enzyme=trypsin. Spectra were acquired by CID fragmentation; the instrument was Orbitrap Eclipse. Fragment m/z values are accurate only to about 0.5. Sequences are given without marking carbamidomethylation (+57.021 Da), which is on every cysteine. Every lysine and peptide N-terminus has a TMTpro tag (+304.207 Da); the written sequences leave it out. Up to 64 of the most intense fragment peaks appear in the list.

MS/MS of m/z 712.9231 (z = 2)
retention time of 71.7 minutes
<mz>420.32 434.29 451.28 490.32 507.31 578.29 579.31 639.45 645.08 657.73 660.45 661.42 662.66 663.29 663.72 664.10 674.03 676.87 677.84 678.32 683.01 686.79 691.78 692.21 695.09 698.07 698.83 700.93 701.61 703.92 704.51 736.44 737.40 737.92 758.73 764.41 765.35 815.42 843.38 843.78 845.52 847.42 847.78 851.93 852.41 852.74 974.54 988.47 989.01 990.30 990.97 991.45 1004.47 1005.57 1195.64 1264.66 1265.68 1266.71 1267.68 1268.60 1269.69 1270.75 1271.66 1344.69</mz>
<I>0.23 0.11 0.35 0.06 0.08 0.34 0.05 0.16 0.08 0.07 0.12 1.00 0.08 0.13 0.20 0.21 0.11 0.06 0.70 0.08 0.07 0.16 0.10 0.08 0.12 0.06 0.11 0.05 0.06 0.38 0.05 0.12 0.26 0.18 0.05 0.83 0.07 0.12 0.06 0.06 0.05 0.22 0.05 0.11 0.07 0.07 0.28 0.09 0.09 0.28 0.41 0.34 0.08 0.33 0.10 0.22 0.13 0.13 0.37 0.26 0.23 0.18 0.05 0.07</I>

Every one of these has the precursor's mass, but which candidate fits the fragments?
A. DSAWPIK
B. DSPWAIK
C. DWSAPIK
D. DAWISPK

A, i.e. DSAWPIK. Matched b and y ion counts: 9 for A, 5 for B, 6 for C and 5 for D.

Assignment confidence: 99%
Labelled peaks: 420.32: b_1+; 434.29: y_1-NH3+; 451.28: y_1+; 507.31: b_2+; 578.29: b_3+; 579.31: b_3+ isotope; 661.42: y_3+; 703.92: precursor-H2O++; 764.41: b_4+; 765.35: b_4+ isotope; 843.38: b_5-H2O+; 847.42: y_4+; 974.54: b_6+; 1005.57: y_6+